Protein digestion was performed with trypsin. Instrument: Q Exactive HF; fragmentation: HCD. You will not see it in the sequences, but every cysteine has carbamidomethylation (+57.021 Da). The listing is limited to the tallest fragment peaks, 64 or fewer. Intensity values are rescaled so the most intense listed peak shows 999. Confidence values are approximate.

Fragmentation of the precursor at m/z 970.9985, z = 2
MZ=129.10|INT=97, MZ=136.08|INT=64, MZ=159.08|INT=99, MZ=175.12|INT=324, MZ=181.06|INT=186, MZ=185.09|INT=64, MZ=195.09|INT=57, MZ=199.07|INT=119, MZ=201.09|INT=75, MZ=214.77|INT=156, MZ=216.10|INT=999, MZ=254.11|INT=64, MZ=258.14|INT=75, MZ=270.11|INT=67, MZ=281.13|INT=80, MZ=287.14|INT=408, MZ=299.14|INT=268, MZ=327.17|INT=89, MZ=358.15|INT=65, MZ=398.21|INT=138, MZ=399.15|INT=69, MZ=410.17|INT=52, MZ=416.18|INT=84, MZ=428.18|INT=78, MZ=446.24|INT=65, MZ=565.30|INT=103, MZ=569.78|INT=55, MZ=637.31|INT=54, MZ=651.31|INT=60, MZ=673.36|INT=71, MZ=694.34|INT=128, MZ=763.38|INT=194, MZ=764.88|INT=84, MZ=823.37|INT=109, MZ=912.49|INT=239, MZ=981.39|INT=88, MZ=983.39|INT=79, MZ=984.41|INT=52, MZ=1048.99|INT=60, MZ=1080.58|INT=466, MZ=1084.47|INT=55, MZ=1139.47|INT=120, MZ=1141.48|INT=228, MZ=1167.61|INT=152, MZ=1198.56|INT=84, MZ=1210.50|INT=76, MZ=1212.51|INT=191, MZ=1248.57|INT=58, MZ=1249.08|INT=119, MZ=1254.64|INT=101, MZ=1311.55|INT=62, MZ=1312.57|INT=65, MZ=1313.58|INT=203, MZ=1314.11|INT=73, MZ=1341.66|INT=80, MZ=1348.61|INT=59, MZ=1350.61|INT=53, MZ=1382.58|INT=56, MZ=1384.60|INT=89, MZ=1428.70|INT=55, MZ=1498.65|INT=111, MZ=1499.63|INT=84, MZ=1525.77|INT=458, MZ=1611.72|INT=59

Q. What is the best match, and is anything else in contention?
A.
- SAVSAPSSSSPAPAAGAVAAER, high, 90%

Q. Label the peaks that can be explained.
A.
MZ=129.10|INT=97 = unknown, MZ=136.08|INT=64 = unknown, MZ=159.08|INT=99 = b2, MZ=175.12|INT=324 = y1, MZ=181.06|INT=186 = unknown, MZ=185.09|INT=64 = unknown, MZ=195.09|INT=57 = unknown, MZ=199.07|INT=119 = unknown, MZ=201.09|INT=75 = unknown, MZ=214.77|INT=156 = unknown, MZ=216.10|INT=999 = unknown, MZ=254.11|INT=64 = unknown, MZ=258.14|INT=75 = b3, MZ=270.11|INT=67 = unknown, MZ=281.13|INT=80 = unknown, MZ=287.14|INT=408 = y2-NH3, MZ=299.14|INT=268 = unknown, MZ=327.17|INT=89 = b4-H2O, MZ=358.15|INT=65 = unknown, MZ=398.21|INT=138 = b5-H2O, MZ=399.15|INT=69 = unknown, MZ=410.17|INT=52 = unknown, MZ=416.18|INT=84 = unknown, MZ=428.18|INT=78 = unknown, MZ=446.24|INT=65 = unknown, MZ=565.30|INT=103 = unknown, MZ=569.78|INT=55 = unknown, MZ=637.31|INT=54 = unknown, MZ=651.31|INT=60 = unknown, MZ=673.36|INT=71 = y7, MZ=694.34|INT=128 = unknown, MZ=763.38|INT=194 = y17²⁺, MZ=764.88|INT=84 = unknown, MZ=823.37|INT=109 = unknown, MZ=912.49|INT=239 = y10, MZ=981.39|INT=88 = unknown, MZ=983.39|INT=79 = unknown, MZ=984.41|INT=52 = unknown, MZ=1048.99|INT=60 = unknown, MZ=1080.58|INT=466 = y12, MZ=1084.47|INT=55 = unknown, MZ=1139.47|INT=120 = unknown, MZ=1141.48|INT=228 = unknown, MZ=1167.61|INT=152 = y13, MZ=1198.56|INT=84 = unknown, MZ=1210.50|INT=76 = unknown, MZ=1212.51|INT=191 = unknown, MZ=1248.57|INT=58 = unknown, MZ=1249.08|INT=119 = unknown, MZ=1254.64|INT=101 = y14, MZ=1311.55|INT=62 = unknown, MZ=1312.57|INT=65 = unknown, MZ=1313.58|INT=203 = unknown, MZ=1314.11|INT=73 = unknown, MZ=1341.66|INT=80 = y15, MZ=1348.61|INT=59 = unknown, MZ=1350.61|INT=53 = unknown, MZ=1382.58|INT=56 = unknown, MZ=1384.60|INT=89 = unknown, MZ=1428.70|INT=55 = y16, MZ=1498.65|INT=111 = unknown, MZ=1499.63|INT=84 = unknown, MZ=1525.77|INT=458 = y17, MZ=1611.72|INT=59 = unknown